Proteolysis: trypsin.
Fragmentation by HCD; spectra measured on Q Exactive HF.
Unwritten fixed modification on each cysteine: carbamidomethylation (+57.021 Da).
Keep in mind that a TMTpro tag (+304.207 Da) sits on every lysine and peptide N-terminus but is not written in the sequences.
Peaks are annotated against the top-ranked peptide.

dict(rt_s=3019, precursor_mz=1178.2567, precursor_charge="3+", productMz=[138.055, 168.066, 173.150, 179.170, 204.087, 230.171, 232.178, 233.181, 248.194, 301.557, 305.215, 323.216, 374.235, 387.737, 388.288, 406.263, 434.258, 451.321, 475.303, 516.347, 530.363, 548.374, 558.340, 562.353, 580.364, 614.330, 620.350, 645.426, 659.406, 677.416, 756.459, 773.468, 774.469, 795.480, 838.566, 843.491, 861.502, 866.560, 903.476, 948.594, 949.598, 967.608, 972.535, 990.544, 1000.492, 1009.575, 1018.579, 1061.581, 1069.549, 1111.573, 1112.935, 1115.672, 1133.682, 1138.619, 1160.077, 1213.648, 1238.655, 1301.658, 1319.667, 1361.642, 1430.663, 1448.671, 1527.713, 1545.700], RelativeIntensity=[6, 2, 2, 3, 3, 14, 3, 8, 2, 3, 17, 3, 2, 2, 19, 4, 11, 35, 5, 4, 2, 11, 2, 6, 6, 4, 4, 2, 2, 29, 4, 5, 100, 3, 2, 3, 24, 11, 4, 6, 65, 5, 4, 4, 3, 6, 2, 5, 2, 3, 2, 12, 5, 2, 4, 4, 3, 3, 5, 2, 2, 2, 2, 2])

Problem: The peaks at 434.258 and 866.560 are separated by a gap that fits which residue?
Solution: Measured gap 432.302 versus residue mass 432.302: a match to lysine (K) with a TMTpro tag.

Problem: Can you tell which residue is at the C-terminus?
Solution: Lysine [K].

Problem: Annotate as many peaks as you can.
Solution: y1+ = 451.321, y2+ = 580.364, y3+ = 677.416, y4+ = 774.469, y4++ = 387.737, y5+ = 861.502, y6+ = 990.544, y7+ = 1061.581, y9+ = 1319.667, y14++ = 1111.573, b1+ = 434.258, b2+ = 866.560, y2-H2O+ = 562.353, y3-H2O+ = 659.406, y4-H2O+ = 756.459, y5-H2O+ = 843.491, y6-H2O+ = 972.535, y9-H2O+ = 1301.658, b3-H3PO4+ = 949.598, b3-H3PO4++ = 475.303, b5-H3PO4+ = 1213.648, a1+ = 406.263, a2+ = 838.566, int. PK = 530.363, int. PKEED = 903.476, cleaved tag = 305.215

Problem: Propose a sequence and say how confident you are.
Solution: EKT(ph)PS(ph)PKEEDEEAESPPEK
Posterior probability: 99%

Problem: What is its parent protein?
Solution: Nuclear ubiquitous casein and cyclin-dependent kinase substrate 1 (Nucks1, Q80XU3), residues 200 to 218.